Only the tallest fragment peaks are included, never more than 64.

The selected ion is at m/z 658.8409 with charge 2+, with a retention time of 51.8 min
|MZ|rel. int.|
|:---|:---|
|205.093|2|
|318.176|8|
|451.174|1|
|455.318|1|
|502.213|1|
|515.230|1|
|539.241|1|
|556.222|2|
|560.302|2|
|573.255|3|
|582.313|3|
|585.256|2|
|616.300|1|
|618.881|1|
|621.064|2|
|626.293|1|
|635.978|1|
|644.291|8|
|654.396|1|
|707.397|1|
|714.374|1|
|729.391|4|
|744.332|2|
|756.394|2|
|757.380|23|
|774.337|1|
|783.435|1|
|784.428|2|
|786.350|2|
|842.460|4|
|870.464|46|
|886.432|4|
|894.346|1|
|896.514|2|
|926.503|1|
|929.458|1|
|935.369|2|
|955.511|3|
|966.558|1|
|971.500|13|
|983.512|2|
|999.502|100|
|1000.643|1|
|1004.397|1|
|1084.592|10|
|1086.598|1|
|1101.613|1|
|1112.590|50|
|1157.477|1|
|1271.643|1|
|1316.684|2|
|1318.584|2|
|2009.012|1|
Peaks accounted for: y1 +W (205.09) | y2 +L (318.18) | y4 +LE (560.30) | b4 (502.21) | b5 +A (573.26) | b6 +A (644.29) | b7 +L (757.38) | b8 +L (870.46) | b9 +E (999.50) | b10 +L (1112.59) | b5-17 (556.22) | b6-18 (626.29) | a6 (616.30) | a7 (729.39) | a8 (842.46) | a9 (971.50) | a10 (1084.59) | parent (1316.68)
Assignment: SEERAALLELW 0.99
Mods: none; Chemical formula: C59H93N15O19; Theoretical neutral mass: 1315.6772 Da; Mass error: -7.6 ppm; Bonds covered: 7 of 10; Precursor neutral mass: 1315.667 Da; Order not shown by the fragments: S1-R4

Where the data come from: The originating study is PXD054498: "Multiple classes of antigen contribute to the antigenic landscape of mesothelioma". The sample was prepared from Homo sapiens. Sample details: material: pleural effusion cells; clinical group: epithelioid malignant pleural mesothelioma; extract: HLA class I peptides (W6/32 immunoprecipitation). These are peptides measured without any protease digest. Mass spectrometer: Bruker Daltonics timsTOF series.